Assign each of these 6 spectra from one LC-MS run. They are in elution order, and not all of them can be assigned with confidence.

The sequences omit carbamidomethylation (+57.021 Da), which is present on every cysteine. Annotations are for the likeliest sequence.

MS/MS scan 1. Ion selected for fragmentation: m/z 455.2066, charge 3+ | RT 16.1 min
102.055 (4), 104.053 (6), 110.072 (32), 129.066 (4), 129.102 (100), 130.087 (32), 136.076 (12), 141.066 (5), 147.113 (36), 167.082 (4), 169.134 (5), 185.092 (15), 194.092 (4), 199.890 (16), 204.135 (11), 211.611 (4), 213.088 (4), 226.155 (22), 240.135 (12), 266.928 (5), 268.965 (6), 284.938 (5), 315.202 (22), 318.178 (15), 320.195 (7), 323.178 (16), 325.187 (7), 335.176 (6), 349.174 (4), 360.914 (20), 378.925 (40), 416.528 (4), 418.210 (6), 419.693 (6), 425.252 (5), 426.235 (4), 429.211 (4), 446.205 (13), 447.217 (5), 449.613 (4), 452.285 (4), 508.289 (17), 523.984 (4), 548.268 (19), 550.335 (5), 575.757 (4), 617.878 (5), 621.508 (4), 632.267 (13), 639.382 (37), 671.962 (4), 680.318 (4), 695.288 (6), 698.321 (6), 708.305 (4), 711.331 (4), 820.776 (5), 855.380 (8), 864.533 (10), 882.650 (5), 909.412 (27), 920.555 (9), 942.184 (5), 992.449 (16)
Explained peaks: y1 = 147.113, y2 = 204.135, y3 = 318.178, y4 = 447.217, y5 = 548.268, y6 = 711.331, y8 = 855.380, y9 = 992.449, y11^2 = 575.757, y12^3 = 416.528, b2 = 213.088, y1-H2O = 129.102, y1-NH3 = 130.087, y4-H2O = 429.211, a2 = 185.092, Imm-E = 102.055, Imm-H = 110.072, Imm-Y = 136.076
Peptide: DPGTHGSYTENGK picked at isotope +1
Probability correct: 0.90
Could also be: none
Modified residues: none
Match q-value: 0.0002

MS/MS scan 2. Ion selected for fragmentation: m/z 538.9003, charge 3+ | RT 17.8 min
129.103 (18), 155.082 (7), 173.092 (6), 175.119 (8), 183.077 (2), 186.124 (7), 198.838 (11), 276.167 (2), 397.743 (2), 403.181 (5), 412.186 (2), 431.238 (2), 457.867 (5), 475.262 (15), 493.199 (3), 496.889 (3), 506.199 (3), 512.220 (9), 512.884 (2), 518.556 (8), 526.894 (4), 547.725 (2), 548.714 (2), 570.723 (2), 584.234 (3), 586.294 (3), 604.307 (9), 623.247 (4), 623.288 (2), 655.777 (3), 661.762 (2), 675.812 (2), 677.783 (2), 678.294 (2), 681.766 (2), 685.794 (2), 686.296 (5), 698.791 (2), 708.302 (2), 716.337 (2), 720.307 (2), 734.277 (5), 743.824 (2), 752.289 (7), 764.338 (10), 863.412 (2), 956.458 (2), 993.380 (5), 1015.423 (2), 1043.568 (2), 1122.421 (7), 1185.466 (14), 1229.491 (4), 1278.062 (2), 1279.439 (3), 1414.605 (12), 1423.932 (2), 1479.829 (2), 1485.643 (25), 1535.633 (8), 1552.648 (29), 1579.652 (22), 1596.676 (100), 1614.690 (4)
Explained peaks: y1 = 175.119, y2 = 276.167, y4 = 475.262, y5 = 604.307, y6 = 764.338, y7 = 863.412, y10 = 1229.491, y12 = 1414.605, y13 = 1485.643, b7 = 752.289, b9^2 = 506.199, b10^2 = 570.723, y5-H2O = 586.294, b2-H2O = 183.077, b7-H2O = 734.277, b9-H2O = 993.380, b10-H2O = 1122.421, b12-NH3^2 = 661.762, a2 = 173.092, prec = 1614.690
Peptide: EAGKAEQVCEAQTR and a calcium ion in place of two protons (+37.947 Da), position not fixed by the fragments
Probability correct: 0.90
Could also be: none

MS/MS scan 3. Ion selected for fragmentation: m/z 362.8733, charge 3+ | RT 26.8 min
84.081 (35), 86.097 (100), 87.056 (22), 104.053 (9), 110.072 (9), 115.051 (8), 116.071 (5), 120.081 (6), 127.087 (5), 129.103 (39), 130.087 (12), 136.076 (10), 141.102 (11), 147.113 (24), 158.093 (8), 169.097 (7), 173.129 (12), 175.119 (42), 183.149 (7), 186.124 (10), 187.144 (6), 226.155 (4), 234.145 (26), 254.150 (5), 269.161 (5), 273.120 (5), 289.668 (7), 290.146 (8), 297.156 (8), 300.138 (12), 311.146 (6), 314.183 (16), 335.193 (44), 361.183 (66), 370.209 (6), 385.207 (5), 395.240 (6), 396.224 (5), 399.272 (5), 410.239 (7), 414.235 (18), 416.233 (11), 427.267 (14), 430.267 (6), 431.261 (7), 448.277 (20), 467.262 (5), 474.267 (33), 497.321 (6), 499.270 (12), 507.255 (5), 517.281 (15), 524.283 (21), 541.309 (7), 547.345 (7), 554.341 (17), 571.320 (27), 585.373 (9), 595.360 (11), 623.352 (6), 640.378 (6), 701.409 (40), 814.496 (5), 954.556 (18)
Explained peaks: y1 = 175.119, y4 = 497.321, y5 = 554.341, y6 = 701.409, y7 = 814.496, b2 = 115.051, b4 = 273.120, y1-NH3 = 158.093, y5-NH3^2 = 269.161, y9-H2O = 954.556, a2 = 87.056, Imm-K-NH3 = 84.081, Imm-L/I = 86.097, Imm-F = 120.081
Peptide: GGGTIFGPKPR
Probability correct: 0.99
Could also be: none
Modified residues: none
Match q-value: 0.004

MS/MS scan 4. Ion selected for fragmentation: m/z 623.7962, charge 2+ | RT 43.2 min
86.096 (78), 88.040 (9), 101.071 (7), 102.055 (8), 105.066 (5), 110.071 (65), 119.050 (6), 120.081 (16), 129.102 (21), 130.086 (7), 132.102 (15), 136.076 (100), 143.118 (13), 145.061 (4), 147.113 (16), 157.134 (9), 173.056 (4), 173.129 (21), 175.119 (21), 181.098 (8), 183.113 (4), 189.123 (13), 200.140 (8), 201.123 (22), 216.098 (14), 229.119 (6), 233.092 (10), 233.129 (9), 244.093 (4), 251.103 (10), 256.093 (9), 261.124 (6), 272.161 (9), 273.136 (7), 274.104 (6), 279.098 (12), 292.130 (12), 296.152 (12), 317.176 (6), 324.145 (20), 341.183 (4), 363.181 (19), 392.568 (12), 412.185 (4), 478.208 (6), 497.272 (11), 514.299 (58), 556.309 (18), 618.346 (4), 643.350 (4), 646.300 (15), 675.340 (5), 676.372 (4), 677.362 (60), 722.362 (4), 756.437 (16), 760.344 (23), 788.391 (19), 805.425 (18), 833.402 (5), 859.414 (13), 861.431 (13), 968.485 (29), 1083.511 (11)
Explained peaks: y1 = 175.119, y4 = 514.299, y5 = 677.362, y6 = 805.425, y7 = 968.485, y8 = 1083.511, b2 = 279.098, y4-NH3 = 497.272, y6-NH3 = 788.391, a2 = 251.103, internal YP-CO = 233.129, internal YP = 261.124, internal YQ = 292.130, Imm-L/I = 86.096, Imm-D = 88.040, Imm-Q = 101.071, Imm-E = 102.055, Imm-Y = 136.076
Peptide: YDYQYPIER
Probability correct: 0.90
Could also be: none
Modified residues: none
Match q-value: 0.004

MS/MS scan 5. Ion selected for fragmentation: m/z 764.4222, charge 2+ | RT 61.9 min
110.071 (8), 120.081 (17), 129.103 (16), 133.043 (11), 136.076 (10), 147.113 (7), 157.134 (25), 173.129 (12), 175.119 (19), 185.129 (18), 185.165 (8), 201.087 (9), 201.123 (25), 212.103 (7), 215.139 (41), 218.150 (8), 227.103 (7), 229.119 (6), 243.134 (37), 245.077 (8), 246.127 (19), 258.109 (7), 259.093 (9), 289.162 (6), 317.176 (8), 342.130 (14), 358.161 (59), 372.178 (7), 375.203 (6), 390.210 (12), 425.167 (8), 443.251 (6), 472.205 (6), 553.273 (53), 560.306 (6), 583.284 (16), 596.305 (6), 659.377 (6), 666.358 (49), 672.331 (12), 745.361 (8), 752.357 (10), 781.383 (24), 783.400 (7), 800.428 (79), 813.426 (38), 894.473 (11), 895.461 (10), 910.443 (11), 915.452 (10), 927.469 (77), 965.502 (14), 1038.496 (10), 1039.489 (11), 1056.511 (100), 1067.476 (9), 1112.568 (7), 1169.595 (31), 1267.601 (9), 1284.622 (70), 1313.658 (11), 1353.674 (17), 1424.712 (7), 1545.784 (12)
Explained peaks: y1 = 147.113, y2 = 218.150, y5 = 560.306, y6 = 659.377, b2 = 201.123, y1-H2O = 129.103, a2 = 173.129
Peptide: SLEANIQLVLN[Deamidated]NAK
Probability correct: 0.15
Could also be: SLEANIQLVLNN[Deamidated]AK (0.15)

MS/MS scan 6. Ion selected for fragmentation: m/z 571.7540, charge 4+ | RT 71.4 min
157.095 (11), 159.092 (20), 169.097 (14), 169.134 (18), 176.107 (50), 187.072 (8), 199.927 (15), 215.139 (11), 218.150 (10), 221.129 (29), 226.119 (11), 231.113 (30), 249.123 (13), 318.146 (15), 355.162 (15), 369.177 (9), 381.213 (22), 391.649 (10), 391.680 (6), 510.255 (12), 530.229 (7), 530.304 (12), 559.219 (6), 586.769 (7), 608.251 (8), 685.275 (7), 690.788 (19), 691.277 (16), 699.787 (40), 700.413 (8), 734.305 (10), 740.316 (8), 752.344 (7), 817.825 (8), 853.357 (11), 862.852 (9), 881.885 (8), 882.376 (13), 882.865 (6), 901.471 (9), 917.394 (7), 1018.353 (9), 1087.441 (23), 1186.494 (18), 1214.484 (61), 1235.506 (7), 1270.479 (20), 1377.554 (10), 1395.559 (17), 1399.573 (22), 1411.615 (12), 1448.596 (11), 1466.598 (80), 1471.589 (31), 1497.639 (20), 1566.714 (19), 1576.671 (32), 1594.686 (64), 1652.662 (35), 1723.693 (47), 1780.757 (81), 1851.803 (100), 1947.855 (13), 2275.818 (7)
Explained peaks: y2 = 218.150, y3 = 381.213, y4 = 510.255, y9 = 1235.506, y10^2 = 699.787, y11 = 1497.639, y12 = 1594.686, y14 = 1780.757, y15 = 1851.803, b2 = 249.123, y10-H2O^2 = 690.788, y10-NH3^2 = 691.277, y11-H2O^2 = 740.316, y12-H2O = 1576.671, y14-NH3^2 = 882.376, y15-H2O^2 = 917.394, b2-H2O = 231.113, b3-H2O = 318.146, a2 = 221.129, internal PA = 169.097, internal GE = 187.072, internal PAG = 226.119, internal PAGE = 355.162, Imm-W = 159.092
Peptide: FTSPAGEPVYLVECWEYAK plus a calcium ion in place of two protons (+37.947 Da), site not determined
Probability correct: 0.90
Could also be: none

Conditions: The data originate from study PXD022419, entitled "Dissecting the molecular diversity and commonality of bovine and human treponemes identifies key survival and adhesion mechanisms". Conditions of this sample: organism: Treponema phagedenis; material: cell pellet. Peptides were produced with trypsin as the protease. Mass spectrometer used: Q Exactive.